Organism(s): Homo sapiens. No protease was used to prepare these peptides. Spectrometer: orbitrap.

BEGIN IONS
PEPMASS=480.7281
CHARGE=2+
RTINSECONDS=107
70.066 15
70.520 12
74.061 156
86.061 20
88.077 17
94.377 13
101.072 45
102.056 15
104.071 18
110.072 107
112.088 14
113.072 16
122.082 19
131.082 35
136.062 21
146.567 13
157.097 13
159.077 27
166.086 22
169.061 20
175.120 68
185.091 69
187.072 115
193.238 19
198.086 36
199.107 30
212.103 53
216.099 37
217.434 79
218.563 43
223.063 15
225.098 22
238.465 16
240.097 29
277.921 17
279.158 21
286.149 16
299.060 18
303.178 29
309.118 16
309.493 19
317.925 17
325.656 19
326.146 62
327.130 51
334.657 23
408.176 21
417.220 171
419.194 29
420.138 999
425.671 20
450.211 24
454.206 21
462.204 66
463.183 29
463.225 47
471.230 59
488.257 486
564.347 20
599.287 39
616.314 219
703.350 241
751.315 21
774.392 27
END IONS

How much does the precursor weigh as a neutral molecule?
It comes to 959.442 Da, via (m/z − 1.00728) × 2.

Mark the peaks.
y1 +R (175.120) | y2 +Q (303.178) | y3 +N (417.220) | y4 +A (488.257) | y5 +Q (616.314) | y6 +S (703.350) | y7 +A (774.392) | b2 +EG (187.072) | y2-NH3 (286.149) | y4-NH3 (471.230) | y5-NH3 (599.287) | b2-H2O (169.061) | b3-H2O (240.097) | b4-H2O (327.130) | a1 (102.056) | a2 (159.077) | int. GAS-H2O (198.086) | int. GAS (216.099) | immonium Q (101.072) | immonium R-NH3 (112.088)

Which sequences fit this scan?
EGASQANQR
Match confidence: secure, 99%
Alternative assignments: none in contention

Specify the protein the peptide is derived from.
WD and tetratricopeptide repeats protein 1 (WDTC1, Q8N5D0), residues 625 to 633.

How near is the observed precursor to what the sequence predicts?
From the calculated m/z, 480.7283, an error of -0.4 ppm follows.

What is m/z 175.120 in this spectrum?
The ion y1 gives the peak at m/z 175.120; it corresponds to the last residue (R), charge 1+.